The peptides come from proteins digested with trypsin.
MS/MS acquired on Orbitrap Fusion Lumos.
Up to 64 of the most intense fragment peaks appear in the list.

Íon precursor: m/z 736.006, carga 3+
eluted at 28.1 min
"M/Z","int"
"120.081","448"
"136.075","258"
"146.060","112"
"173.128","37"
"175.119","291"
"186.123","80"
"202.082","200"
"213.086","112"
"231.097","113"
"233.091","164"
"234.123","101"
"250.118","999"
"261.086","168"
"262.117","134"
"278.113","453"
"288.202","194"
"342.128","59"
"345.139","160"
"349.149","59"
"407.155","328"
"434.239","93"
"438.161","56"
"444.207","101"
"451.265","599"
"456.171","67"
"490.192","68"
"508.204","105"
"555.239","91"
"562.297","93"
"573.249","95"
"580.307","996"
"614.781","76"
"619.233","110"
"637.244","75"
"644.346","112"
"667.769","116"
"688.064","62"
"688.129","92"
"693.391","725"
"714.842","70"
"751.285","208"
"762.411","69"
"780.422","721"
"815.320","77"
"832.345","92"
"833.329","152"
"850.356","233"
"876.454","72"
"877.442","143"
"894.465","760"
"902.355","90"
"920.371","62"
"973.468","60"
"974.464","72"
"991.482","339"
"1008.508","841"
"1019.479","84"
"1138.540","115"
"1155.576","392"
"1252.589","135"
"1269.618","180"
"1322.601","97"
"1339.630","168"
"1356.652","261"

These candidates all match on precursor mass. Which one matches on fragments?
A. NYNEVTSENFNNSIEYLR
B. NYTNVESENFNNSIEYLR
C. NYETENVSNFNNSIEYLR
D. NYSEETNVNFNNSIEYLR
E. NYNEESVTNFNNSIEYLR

C fits best. The number of matched b and y ions is 11 for A, 11 for B, 17 for C, 11 for D and 11 for E.

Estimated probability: 99%
Ions assigned: y1 at 175.119 | y2 at 288.202 | y3 at 451.265 | y4 at 580.307 | y5 at 693.391 | y6 at 780.422 | y7 at 894.465 | y8 at 1008.508 | y9 at 1155.576 | y10 at 1269.618 | y11 at 1356.652 | b2 at 278.113 | b3 at 407.155 | b4 at 508.204 | b5 at 637.244 | b6 at 751.285 | b7 at 850.356 | y3-NH3 at 434.239 | y4-H2O at 562.297 | y6-H2O at 762.411 | y7-H2O at 876.454 | y7-NH3 at 877.442 | y8-NH3 at 991.482 | y9-NH3 at 1138.540 | y10-NH3 at 1252.589 | y11-NH3 at 1339.630 | b2-NH3 at 261.086 | b4-H2O at 490.192 | b5-H2O at 619.233 | b7-H2O at 832.345 | b7-NH3 at 833.329 | a2 at 250.118 | internal-SN at 202.082 | internal-ET-H2O at 213.086 | internal-ET at 231.097 | internal-NF-CO at 234.123 | internal-NF at 262.117 | internal-TEN at 345.139 | internal-SNF at 349.149 | internal-TENV at 444.207 | Imm-F at 120.081 | Imm-Y at 136.075